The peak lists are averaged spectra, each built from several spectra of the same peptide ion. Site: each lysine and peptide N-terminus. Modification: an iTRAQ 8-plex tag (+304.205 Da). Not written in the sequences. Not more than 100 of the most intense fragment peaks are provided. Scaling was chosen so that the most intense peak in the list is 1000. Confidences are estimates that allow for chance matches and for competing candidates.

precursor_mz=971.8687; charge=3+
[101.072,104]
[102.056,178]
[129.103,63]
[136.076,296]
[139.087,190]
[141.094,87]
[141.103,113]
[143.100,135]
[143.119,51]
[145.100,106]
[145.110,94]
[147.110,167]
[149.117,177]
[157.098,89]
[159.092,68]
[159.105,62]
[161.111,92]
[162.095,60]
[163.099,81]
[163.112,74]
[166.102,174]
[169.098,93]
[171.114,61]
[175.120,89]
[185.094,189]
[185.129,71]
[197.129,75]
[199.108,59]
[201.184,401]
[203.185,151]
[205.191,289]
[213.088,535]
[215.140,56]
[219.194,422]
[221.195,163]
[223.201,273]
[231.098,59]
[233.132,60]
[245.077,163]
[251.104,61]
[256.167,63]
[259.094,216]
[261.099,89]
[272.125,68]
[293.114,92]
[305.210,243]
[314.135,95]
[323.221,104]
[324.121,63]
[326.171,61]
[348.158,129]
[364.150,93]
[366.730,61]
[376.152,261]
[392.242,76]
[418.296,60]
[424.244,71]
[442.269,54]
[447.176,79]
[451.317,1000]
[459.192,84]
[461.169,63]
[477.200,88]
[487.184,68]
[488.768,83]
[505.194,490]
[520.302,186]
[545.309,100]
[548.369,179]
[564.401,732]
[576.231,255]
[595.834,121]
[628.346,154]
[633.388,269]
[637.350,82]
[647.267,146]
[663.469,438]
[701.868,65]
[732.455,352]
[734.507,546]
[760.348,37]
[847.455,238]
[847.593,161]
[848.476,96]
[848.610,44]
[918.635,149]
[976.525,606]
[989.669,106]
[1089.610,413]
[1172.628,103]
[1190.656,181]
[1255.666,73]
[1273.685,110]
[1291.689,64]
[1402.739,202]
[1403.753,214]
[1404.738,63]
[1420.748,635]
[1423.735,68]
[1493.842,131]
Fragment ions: 451.317 is y1 +K | 564.401 is y2 +L | 663.469 is y3 +V | 734.507 is y4 +A | 847.593 is y5 +L | 918.635 is y6 +A | 989.669 is y7 +A | 1493.842 is y11 | 392.242 is b1 +S | 520.302 is b2 +Q | 633.388 is b3 +L | 732.455 is b4 +V | 976.525 is b6 +DE | 1089.610 is b7 +I | 1190.656 is b8 +T | 1291.689 is b9 +T | 1420.748 is b10 +E | 1172.628 is b8-H2O | 1273.685 is b9-H2O | 1402.739 is b10-H2O | 143.119 is int AV-CO | 171.114 is int AV | 185.094 is int PD-CO | 185.129 is int AL | 197.129 is int IT-H2O | 213.088 is int PD | 215.140 is int IT | 231.098 is int TE | 245.077 is int DE | 256.167 is int AAL | 272.125 is int EAA | 293.114 is int YE | 364.150 is int YEA | 376.152 is int PDY | 505.194 is int EPDY | 576.231 is int PDYEA | 647.267 is int PDYEAA | 101.072 is immonium Q | 102.056 is immonium E | 136.076 is immonium Y | 305.210 is intact tag | 848.610 is y5+i | 1403.753 is b10-H2O+i | 1404.738 is b10-H2O+2i
Proposed peptide: SQLVDEITTEPDYEAALAVLK
Probability correct: 99%
Share of listed intensity explained: 61%
Backbone bonds with an ion: 16 of 20
Species: Escherichia coli

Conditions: The origin of the sample is Escherichia coli. Fragmentation was done with HCD.